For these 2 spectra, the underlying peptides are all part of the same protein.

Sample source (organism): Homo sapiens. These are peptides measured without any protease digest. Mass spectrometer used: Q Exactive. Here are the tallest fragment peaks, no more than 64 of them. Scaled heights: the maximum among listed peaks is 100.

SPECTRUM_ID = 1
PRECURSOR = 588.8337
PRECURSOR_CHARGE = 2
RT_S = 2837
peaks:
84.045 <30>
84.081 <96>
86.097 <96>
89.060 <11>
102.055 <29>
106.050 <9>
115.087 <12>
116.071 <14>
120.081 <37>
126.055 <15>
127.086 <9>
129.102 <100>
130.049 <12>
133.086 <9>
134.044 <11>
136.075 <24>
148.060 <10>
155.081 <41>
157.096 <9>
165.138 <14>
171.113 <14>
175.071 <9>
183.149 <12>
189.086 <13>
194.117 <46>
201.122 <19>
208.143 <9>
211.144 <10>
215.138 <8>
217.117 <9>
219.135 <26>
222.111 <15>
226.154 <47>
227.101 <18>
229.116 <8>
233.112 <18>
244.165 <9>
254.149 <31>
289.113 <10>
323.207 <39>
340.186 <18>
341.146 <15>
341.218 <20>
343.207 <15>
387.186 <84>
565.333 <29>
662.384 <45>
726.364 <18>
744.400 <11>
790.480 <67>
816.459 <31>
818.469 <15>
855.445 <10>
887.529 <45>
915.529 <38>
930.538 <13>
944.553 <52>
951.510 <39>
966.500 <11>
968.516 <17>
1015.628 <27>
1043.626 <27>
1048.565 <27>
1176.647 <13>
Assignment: KPPKPELPGVD
Certainty: confident, 99%
Assignments:
86.097	imm. L/I
84.081	imm. K-NH3
387.186	y4+
790.480	b7+
944.553	b9+
226.154	b2+
662.384	PPKPEL internal
887.529	b8+
323.207	b3+
951.510	y9+
254.149	PGV internal
84.045	imm. E-H2O
102.055	imm. E
565.333	PKPEL internal
1048.565	y10+
1015.628	a10+
1043.626	b10+
726.364	y7+
233.112	y2+
340.186	PEL internal
134.044	y1+
208.143	b2-H2O+

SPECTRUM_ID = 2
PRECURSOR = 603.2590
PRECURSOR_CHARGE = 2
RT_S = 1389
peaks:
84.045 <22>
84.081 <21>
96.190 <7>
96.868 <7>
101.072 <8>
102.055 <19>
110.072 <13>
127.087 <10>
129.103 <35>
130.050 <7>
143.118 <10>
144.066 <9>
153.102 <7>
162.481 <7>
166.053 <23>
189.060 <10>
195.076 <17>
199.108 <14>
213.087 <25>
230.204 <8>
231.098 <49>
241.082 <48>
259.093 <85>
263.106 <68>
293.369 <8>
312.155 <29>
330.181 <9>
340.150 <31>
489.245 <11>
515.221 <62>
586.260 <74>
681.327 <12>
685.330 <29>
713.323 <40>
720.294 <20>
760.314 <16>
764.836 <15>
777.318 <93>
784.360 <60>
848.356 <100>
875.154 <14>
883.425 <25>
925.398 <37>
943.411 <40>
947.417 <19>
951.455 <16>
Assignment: EEVAGGREDPM(ox)
Certainty: confident, 99%
Assignments:
848.356	y8+
777.318	y7+
259.093	b2+
263.106	y2+
784.360	y8-CH4SO+
231.098	a2+
241.082	b2-H2O+
713.323	y7-CH4SO+
943.411	b9+
925.398	b9-H2O+
340.150	b3-H2O+
213.087	DP internal
883.425	y9-CH4SO+
166.053	y1+
84.045	imm. E-H2O
720.294	y6+
102.055	a1+
947.417	y9+
199.108	y2-CH4SO+
681.327	b7-H2O+

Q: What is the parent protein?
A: Ameloblastin (AMBN, Q9NP70).

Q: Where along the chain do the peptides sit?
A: KPPKPELPGVD (172-182), EEVAGGREDPM (263-273).

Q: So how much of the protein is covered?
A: Covered residues: 22/447 (5%).